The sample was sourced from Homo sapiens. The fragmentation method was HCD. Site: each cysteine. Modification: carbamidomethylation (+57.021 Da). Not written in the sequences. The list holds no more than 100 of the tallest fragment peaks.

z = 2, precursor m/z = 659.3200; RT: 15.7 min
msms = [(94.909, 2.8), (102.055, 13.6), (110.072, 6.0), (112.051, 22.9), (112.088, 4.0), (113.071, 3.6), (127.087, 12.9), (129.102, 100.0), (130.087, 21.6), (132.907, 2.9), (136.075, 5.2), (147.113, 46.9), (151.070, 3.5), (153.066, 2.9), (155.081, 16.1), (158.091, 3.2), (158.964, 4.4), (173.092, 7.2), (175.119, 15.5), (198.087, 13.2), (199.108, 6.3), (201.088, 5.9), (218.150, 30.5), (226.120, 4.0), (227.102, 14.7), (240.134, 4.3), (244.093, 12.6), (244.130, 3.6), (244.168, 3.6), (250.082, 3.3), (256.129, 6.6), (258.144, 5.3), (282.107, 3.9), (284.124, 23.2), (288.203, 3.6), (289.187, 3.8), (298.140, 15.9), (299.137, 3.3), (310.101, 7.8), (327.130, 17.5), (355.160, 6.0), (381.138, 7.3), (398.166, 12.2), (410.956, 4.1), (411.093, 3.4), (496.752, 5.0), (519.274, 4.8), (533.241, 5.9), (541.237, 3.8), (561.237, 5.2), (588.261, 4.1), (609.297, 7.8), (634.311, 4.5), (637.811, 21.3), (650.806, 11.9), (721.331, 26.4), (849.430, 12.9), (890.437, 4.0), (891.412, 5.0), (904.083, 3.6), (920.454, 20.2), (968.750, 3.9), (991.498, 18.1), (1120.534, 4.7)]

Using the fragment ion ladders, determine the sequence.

The 2+ precursor ion, m/z 659.3200, has neutral mass 1316.625 Da.

y ions, from the C-terminus, starting at water plus a proton (19.018):
y1 147.113: +128.095 = K
y2 218.150: +71.037 = A
y3 289.187: +71.037 = A
y5 519.274: +230.087 = tentatively E + T, order unknown
y6 634.311: +115.037 = D
y7 721.331: +87.020 = S
y8 849.430: +128.099 = K
y9 920.454: +71.024 = A
y10 991.498: +71.044 = A
y11 1120.534: +129.036 = E
Interval from the last y ion to the full peptide (MH+): 197.10 = a gap, not read here

In the b series, reading runs from the N-terminus and begins at a proton (1.007):
b? 198.087: +197.080 = a gap, not read here
b? 327.130: +129.043 = E
b? 398.166: +71.036 = A

These steps get as far as <gap 197.080>EAAKSD<gap 230.087>AAK, leaving the gaps open.

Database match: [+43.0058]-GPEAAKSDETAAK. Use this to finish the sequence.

197.080 Da is [+43.0058]-GP, whose residues add up to 197.080.
230.087 Da is ET, whose residues add up to 230.090.
Peptide mass: 1316.621 Da (calculated).

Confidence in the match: very strong, 99%
Peaks accounted for:
y1-H2O	129.10
y1	147.11
y2	218.15
y7	721.33
y1-NH3	130.09
y9	920.45
y10	991.50
b3	327.13
internal PEA	298.14
imm. E	102.06
b2	198.09
y8	849.43
b4	398.17
p-NH3²⁺	650.81
y12²⁺	609.30
y5	519.27
y11	1120.53
y6	634.31
internal TAA-H2O	226.12
y3	289.19
internal TAA	244.13
a3	299.14